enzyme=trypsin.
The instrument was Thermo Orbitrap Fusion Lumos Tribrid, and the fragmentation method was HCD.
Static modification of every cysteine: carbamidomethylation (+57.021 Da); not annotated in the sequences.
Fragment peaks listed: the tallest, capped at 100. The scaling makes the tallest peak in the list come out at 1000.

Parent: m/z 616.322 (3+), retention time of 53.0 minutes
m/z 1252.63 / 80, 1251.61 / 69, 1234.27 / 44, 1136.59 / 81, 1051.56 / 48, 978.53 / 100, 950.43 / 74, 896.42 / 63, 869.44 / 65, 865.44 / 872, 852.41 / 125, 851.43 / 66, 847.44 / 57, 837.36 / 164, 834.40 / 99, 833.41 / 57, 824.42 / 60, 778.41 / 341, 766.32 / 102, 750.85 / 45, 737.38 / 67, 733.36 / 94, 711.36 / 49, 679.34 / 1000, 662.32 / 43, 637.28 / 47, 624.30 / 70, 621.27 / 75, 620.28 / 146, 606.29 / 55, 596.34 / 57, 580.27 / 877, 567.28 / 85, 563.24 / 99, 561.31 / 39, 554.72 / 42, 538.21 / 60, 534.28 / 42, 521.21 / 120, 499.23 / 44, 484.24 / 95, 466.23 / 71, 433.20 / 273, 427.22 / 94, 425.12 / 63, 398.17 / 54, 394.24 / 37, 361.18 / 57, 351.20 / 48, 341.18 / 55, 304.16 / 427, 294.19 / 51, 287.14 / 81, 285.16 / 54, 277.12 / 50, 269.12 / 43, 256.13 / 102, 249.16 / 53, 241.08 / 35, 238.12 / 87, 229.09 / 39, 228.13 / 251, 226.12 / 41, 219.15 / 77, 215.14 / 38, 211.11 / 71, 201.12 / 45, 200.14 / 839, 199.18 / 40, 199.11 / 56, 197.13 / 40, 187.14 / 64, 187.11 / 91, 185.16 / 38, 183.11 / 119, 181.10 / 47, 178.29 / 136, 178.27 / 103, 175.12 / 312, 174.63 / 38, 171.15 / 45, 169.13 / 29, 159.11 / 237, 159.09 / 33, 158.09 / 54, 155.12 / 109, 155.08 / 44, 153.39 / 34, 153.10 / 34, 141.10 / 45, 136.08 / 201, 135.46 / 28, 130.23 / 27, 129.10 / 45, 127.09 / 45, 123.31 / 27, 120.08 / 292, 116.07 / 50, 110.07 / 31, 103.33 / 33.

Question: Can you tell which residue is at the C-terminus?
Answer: That is arginine (R).

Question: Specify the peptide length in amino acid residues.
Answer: 17 residues.

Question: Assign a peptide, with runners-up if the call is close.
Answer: NIGPTLDGTISVVFEER
P(correct): 99%

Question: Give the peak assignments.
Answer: F immonium at 120.08 | internal GP-CO at 127.09 | internal GP at 155.08 | y1-NH3+ at 158.09 | internal SV-CO at 159.11 | y1+ at 175.12 | internal PT-H2O at 181.10 | internal IS-H2O at 183.11 | internal SV at 187.11 | internal TL-CO at 187.14 | internal TL-H2O at 197.13 | internal PT at 199.11 | a2+ at 200.14 | internal IS at 201.12 | b2-NH3+ at 211.11 | internal TL at 215.14 | b2+ at 228.13 | internal GPT-H2O at 238.12 | internal GPT at 256.13 | internal FE at 277.12 | b3+ at 285.16 | y2-NH3+ at 287.14 | y2+ at 304.16 | y3+ at 433.20 | b5-NH3+ at 466.23 | y4-NH3+ at 563.24 | y4+ at 580.27 | b6+ at 596.34 | y5+ at 679.34 | b7+ at 711.36 | y6+ at 778.41 | y7-H2O+ at 847.44 | b9-H2O+ at 851.43 | b9-NH3+ at 852.41 | y7+ at 865.44 | b9+ at 869.44 | y8+ at 978.53 | y10+ at 1136.59 | y11+ at 1251.61

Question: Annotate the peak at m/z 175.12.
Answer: m/z 175.12 is identified as y1+, representing the last residue (R), charge 1+.